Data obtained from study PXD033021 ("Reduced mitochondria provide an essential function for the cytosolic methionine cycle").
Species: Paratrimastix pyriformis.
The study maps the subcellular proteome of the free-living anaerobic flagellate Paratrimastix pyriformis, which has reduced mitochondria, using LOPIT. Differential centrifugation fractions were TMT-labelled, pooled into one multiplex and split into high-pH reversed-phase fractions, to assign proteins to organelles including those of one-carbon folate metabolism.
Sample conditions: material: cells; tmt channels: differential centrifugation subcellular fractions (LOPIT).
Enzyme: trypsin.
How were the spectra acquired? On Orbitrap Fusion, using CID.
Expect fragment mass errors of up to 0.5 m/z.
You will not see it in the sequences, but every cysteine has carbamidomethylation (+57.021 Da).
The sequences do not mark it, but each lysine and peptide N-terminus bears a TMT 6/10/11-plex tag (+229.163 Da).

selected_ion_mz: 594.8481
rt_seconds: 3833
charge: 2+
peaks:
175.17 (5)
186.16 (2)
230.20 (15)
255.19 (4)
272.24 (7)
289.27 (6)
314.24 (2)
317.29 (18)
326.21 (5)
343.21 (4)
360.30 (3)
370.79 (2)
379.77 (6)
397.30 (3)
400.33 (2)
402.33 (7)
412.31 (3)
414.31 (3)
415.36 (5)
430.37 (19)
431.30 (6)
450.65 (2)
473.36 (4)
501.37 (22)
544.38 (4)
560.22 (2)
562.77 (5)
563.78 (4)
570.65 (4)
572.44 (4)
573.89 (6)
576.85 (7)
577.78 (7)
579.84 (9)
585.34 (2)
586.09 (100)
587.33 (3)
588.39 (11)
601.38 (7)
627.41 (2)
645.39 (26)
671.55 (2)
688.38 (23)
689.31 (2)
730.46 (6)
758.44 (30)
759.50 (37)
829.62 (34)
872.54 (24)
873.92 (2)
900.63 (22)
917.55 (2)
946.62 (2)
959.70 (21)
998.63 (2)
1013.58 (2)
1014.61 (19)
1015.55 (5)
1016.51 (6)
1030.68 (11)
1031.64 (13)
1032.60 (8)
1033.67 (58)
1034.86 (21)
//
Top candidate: SLASGLAANR (99%)
Precursor error: -0.7 ppm; Cleavages seen: 9 of 9; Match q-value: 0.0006; Source protein: E3 ubiquitin-protein ligase HERC2 (PAPYR_6903, A0ABQ8UH86); Position in protein: 3748-3757; Peptide ends: one end was not made by the enzyme
Peak labels:
m/z 586.09: precursor-H2O(2+)
m/z 759.50: y8
m/z 829.62: b7
m/z 758.44: b6
m/z 645.39: b5
m/z 872.54: y9
m/z 688.38: y7
m/z 501.37: b3
m/z 900.63: b8
m/z 430.37: b2
m/z 1014.61: b9
m/z 317.29: b1
m/z 588.39: b4
m/z 601.38: y6
m/z 272.24: y2-NH3
m/z 402.33: a2
m/z 431.30: y4
m/z 730.46: a6
m/z 175.17: y1
m/z 1015.55: b9+i
m/z 343.21: y3-NH3
m/z 473.36: a3
m/z 544.38: y5
m/z 414.31: y4-NH3
m/z 360.30: y3
m/z 412.31: b2-H2O
m/z 689.31: y7+i
m/z 627.41: b5-H2O